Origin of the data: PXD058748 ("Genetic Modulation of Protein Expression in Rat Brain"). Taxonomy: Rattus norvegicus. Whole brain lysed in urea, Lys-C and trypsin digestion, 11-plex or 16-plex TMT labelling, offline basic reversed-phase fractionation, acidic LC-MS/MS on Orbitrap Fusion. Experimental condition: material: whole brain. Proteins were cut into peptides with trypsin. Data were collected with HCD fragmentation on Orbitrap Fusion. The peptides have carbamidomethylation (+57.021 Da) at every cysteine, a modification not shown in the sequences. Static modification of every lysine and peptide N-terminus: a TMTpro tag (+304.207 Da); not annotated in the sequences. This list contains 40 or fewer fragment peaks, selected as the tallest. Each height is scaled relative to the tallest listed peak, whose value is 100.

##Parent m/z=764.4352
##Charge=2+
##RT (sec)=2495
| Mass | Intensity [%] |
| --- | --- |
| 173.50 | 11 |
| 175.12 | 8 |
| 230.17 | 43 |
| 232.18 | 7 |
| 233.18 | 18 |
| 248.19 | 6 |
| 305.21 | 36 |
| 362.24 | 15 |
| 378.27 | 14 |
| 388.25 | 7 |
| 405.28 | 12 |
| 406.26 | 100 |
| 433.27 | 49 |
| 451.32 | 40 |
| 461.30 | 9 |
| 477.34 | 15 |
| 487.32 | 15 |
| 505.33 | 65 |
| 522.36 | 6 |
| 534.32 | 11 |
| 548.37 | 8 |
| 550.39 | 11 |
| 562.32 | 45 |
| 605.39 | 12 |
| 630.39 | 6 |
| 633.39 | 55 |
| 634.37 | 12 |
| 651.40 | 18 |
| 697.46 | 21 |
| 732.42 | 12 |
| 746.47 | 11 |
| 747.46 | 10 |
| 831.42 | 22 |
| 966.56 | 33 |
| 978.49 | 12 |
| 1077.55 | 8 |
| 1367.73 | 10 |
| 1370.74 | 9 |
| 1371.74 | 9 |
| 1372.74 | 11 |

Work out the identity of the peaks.
451.32 [y1]; 550.39 [y2]; 697.46 [y3]; 966.56 [y6]; 433.27 [b1]; 562.32 [b2]; 831.42 [b5]; 978.49 [b6]; 1077.55 [b7]; 405.28 [a1]; 534.32 [a2]; 305.21 [cleaved tag]

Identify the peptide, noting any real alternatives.
1. QEPGDFVK: 99%

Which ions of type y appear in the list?
y1, y2, y3 and y6.

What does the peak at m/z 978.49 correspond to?
You are looking at b6 at m/z 978.49, which corresponds to the first 6 residues (QEPGDF), charge 1+.